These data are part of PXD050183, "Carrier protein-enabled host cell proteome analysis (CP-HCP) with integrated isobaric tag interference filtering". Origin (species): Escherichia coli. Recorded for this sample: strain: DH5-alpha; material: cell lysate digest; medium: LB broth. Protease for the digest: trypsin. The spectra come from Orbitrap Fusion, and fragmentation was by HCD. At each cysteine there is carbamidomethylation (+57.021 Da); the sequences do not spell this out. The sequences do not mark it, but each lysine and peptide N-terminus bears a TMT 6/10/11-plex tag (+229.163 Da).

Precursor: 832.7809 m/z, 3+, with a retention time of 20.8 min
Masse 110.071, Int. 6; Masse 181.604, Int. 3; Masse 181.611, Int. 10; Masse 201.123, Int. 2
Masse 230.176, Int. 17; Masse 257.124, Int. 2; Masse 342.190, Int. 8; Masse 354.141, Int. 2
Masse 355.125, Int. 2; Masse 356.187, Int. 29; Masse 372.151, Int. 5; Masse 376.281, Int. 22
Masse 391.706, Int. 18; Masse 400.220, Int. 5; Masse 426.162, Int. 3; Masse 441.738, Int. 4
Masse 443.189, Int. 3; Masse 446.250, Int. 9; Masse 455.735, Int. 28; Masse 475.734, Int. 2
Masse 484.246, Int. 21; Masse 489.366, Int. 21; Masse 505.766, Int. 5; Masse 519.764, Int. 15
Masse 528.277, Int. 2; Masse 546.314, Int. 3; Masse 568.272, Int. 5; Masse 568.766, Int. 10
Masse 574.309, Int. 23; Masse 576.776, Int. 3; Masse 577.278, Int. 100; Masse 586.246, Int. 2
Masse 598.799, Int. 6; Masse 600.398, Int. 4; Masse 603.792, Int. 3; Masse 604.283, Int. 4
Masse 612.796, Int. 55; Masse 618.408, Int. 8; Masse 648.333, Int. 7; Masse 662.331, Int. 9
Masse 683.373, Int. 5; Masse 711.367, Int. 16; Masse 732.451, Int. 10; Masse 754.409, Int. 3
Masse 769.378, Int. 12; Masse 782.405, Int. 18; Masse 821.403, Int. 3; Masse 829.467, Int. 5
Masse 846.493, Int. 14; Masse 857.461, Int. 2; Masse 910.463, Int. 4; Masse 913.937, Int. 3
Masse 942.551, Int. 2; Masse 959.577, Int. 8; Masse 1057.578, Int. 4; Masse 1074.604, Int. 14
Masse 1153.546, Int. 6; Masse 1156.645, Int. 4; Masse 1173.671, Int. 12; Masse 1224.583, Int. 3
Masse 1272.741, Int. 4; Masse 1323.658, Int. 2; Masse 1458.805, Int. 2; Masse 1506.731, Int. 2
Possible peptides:
1) SEQHAQGADAVVDLNNELK | 99%
Mods: only the fixed ones; Precursor error: +7.5 ppm; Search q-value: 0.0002; Neutral mass: 2495.321 Da
Peak assignments: {"immonium H": 110.07, "AQG internal": 257.12, "b4(2+)": 356.19, "QGAD internal": 372.15, "y1": 376.28, "b5(2+)": 391.71, "b2": 446.25, "b6(2+)": 455.74, "b7-NH3(2+)": 475.73, "b7(2+)": 484.25, "y2": 489.37, "b8(2+)": 519.76, "a3": 546.31, "b9-H2O(2+)": 568.27, "b9-NH3(2+)": 568.77, "b3": 574.31, "b9(2+)": 577.28, "y3-H2O": 600.40, "b10-H2O(2+)": 603.79, "b10-NH3(2+)": 604.28, "b10(2+)": 612.80, "y3": 618.41, "b11(2+)": 662.33, "a4": 683.37, "b4": 711.37, "y4": 732.45, "a5": 754.41, "b13(2+)": 769.38, "b5": 782.41, "y5-NH3": 829.47, "y5": 846.49, "b6": 910.46, "y6-NH3": 942.55, "y6": 959.58, "y7-NH3": 1057.58, "y7": 1074.60, "b9": 1153.55, "y8-NH3": 1156.65, "y8": 1173.67, "b10": 1224.58, "y9": 1272.74, "b11": 1323.66, "y11": 1458.81}